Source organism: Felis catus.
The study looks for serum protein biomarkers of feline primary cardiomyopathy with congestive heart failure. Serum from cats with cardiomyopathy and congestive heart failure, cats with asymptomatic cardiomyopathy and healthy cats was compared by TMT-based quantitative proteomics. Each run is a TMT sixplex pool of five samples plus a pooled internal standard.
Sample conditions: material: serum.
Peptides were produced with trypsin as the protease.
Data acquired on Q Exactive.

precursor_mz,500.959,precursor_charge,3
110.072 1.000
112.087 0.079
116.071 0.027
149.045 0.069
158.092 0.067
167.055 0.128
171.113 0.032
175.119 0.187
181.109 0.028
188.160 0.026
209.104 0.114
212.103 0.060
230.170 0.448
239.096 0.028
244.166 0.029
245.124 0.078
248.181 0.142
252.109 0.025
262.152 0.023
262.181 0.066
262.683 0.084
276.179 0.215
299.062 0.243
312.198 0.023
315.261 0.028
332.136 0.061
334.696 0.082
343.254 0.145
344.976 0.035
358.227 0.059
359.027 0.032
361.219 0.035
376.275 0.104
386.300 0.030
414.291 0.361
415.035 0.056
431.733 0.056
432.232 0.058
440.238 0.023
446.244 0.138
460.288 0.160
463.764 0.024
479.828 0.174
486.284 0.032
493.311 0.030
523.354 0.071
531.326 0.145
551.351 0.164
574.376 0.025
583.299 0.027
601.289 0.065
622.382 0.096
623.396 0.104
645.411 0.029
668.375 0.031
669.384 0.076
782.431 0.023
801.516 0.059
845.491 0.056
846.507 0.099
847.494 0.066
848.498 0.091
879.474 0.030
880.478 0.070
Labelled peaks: 110.072 immonium H | 112.087 immonium R-NH3 | 158.092 y1-NH3+ | 171.113 int AV | 175.119 y1+ | 181.109 int AH-CO | 209.104 int AH | 212.103 int PN | 230.170 cleaved tag | 245.124 y2-NH3+ | 252.109 int NH | 262.152 y2+ | 276.179 b3++ | 315.261 a1+ | 334.696 y6++ | 343.254 b1+ | 361.219 y3+ | 386.300 a2+ | 414.291 b2+ | 431.733 y8-NH3++ | 432.232 y8-NH3++ M+1 | 440.238 y8++ | 460.288 y4+ | 523.354 a3+ | 531.326 y5+ | 551.351 b3+ | 622.382 b4+ | 782.431 y7+ | 879.474 y8+
Call: (+229.16)-LAHAPNHAVVSR, probability 99%
Modifications: a TMT 6/10/11-plex tag on the N-terminus
Elemental formula: C63[13C]4H110N21[15N]O17
Matched intensity: 62%
Bond coverage: 11 of 11
Taxon: Felis catus
Measured neutral mass: 1499.855 Da
Peptide ends: one end was not made by the enzyme
Stretches of unproven order: none